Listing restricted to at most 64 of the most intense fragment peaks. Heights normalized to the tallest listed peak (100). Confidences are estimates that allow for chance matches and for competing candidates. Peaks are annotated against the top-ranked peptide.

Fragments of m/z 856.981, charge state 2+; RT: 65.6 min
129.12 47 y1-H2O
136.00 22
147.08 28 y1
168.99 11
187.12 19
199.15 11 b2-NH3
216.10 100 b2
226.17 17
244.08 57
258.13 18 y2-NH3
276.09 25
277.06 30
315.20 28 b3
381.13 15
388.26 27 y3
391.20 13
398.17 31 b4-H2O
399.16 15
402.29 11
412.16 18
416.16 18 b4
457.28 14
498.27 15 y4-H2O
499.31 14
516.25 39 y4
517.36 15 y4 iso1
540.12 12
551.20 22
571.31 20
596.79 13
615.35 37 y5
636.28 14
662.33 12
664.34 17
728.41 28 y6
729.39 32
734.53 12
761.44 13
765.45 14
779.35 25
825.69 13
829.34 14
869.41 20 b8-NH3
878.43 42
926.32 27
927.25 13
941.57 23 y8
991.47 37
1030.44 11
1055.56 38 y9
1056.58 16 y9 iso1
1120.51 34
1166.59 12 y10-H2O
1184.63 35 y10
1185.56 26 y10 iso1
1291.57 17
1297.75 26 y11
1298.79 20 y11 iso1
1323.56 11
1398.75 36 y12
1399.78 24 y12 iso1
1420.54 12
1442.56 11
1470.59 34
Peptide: TNVTLENNVLVQLQK
Certainty: confident
Also possible: none close
PTMs: none; Monoisotopic mass: 1711.9468 Da; Intensity explained: 48%; Bonds covered: 11 of 14; Taxon: Xenopus laevis; Order not fixed by the main ion series: T1-N2, N8-V9, L13-Q14

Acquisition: Source organism: Xenopus laevis. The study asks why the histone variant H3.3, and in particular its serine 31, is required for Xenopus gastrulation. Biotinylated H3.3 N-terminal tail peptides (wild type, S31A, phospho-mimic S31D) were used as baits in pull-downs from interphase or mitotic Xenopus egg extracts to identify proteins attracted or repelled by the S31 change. The sample: material: egg extract; extract: biotinylated H3.3 N-terminal tail peptide pull-down, streptavidin beads. Proteins were cut into peptides with trypsin. Instrument and fragmentation method: Orbitrap Fusion, HCD. Fragment m/z values are accurate only to about 0.5.